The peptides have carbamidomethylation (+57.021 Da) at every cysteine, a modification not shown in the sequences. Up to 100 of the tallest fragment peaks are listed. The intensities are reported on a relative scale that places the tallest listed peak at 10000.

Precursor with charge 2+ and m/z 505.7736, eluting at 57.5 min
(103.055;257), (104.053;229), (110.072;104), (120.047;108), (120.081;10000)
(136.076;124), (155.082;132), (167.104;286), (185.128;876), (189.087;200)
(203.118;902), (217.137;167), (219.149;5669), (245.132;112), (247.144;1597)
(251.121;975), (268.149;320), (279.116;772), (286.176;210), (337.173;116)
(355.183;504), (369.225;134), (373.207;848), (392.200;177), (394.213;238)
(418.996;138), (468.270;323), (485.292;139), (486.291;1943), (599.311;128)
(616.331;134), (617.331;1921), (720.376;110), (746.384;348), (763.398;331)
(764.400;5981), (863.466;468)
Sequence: FVFMLSTR(+10)
Assignment confidence: high, 99%
Modified residues: a heavy SILAC label on R8
Calculated mass: 1009.5294 Da
Matched intensity: 88%
Bond coverage: 7 of 7
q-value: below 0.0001
Taxon: Homo sapiens
Residues the ladder does not order: none
Annotation:
immonium F 120.081
y_6 764.400
a_2 219.149
y_4 486.291
y_5 617.331
b_2 247.144
internal FM-CO 251.121
y_1 185.128
y_3 373.207
internal FM 279.116
y_7 863.466
y_6-H2O 746.384
b_3 394.213
immonium M 104.053
y_2 286.176
internal ST 189.087
internal FML 392.200
internal ML-CO 217.137
internal ML 245.132

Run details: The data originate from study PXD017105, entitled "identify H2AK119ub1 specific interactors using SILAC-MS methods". The specimen is from Homo sapiens. Sample conditions: strain: HEK293T; material: nuclear extract pull-down; extract: mononucleosome pull-down, in-gel digest; bait: H2AK119ub1 mononucleosome and unmodified H2A mononucleosome mixed. The proteins were cleaved with trypsin. Instrument used: Q Exactive. Fragmentation used: HCD.